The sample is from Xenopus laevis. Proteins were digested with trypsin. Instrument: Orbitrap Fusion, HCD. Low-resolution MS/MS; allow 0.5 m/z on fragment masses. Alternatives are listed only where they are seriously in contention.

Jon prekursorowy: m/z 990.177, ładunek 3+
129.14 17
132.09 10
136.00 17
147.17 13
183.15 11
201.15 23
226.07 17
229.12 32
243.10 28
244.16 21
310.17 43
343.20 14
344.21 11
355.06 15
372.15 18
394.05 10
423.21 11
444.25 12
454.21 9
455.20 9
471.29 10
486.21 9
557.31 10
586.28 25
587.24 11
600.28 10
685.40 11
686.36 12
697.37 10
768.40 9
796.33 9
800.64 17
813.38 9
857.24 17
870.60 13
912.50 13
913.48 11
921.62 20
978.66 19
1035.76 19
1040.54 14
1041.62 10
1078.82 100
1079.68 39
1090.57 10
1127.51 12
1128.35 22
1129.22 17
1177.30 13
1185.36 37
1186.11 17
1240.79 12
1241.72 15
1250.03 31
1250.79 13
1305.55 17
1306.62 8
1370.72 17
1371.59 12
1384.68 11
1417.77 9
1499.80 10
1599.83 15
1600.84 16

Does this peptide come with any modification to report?
No, nothing to report.

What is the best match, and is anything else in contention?
VENQENVSNLEITDTELKQVVYIYK (99%)

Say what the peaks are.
{"y1": 147.17, "y2": 310.17, "y3": 423.21, "y4": 586.28, "y5": 685.40, "y7": 912.50, "y8": 1040.54, "y13": 1599.83, "y13^2+": 800.64, "y14^2+": 857.24, "y15^2+": 921.62, "y18^2+": 1078.82, "y19^2+": 1128.35, "y20^2+": 1185.36, "y21^2+": 1250.03, "y23^2+": 1370.72, "b2": 229.12, "b3": 343.20, "b4": 471.29, "b5": 600.28, "b7": 813.38, "b10": 1127.51, "y1-H2O": 129.14, "y21-H2O^2+": 1240.79, "b4-NH3": 454.21, "b6-NH3": 697.37, "b7-NH3": 796.33, "a2": 201.15, "imm(Y)": 136.00, "y4 isotope": 587.24, "y8 isotope": 1041.62, "y13 isotope": 1600.84}

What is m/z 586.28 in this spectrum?
It is y4 at m/z 586.28: the last 4 residues (YIYK), charge 1+.

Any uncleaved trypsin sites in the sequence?
The enzyme failed to cut after K18, giving a count of 1.

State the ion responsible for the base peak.
The peak at m/z 1078.82 is the ion y18^2+, which here means the last 18 residues (SNLEITDTELKQVVYIYK), charge 2+.

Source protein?
Adenylyl cyclase-associated protein 1 (cap1.L, Q6DE60), residues 332 to 356; number of other genes with the same peptide: 1.